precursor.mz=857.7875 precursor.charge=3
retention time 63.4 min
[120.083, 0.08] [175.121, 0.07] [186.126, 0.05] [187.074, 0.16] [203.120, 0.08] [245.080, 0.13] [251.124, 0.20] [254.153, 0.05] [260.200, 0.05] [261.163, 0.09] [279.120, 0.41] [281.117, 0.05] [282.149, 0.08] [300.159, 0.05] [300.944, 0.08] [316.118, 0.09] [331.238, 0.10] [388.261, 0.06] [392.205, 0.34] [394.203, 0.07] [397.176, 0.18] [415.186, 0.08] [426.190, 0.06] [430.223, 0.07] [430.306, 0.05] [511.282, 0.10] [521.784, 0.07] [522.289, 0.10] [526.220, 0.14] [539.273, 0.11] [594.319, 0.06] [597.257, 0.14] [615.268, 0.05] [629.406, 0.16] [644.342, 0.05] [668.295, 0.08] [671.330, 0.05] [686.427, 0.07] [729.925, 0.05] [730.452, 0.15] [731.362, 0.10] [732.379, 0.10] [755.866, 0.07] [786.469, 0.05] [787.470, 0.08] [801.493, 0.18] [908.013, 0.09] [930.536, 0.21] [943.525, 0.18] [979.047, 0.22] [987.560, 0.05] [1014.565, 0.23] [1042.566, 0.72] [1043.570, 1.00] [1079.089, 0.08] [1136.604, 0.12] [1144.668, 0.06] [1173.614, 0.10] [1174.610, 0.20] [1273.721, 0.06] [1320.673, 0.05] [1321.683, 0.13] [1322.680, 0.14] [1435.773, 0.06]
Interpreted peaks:
260.200 y2
331.238 y3
430.306 y4
629.406 y7
730.452 y8
801.493 y9
930.536 y10
1144.668 y12
1273.721 y13
729.925 y14 2+
786.469 y15 2+
908.013 y17 2+
943.525 y18 2+
979.047 y19 2+
1014.565 y20 2+
1079.089 y21 2+
1136.604 y22 2+
187.074 b2
300.159 b3
415.186 b4
615.268 b6
282.149 b3-H2O
397.176 b4-H2O
526.220 b5-H2O
597.257 b6-H2O
668.295 b7-H2O
755.866 b14-H2O 2+
316.118 DEA internal
Match: EGLDEAAANELK(+57.02)ETLEATGAAVALK - probable, 85%
Calculated mass: 2570.3075 Da
Precursor mass error: +12.9 ppm
Cleavages seen: 18 of 24
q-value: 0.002
Source protein: Large ribosomal subunit protein bL12 (rplL, A0AB35G103)
Protein positions: 97-121
Observed mass: 2570.341 Da
Residues the ladder does not order: E1-G2, N9-E10, T14-L15, G19-A21, L24-K25

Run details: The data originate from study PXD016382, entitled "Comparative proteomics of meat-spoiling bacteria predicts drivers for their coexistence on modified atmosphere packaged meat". Sample details: material: bacterial cells; medium: meat simulation medium; time: exponential growth phase. Proteolysis: trypsin. Fragmentation by HCD; spectra measured on Q Exactive HF-X.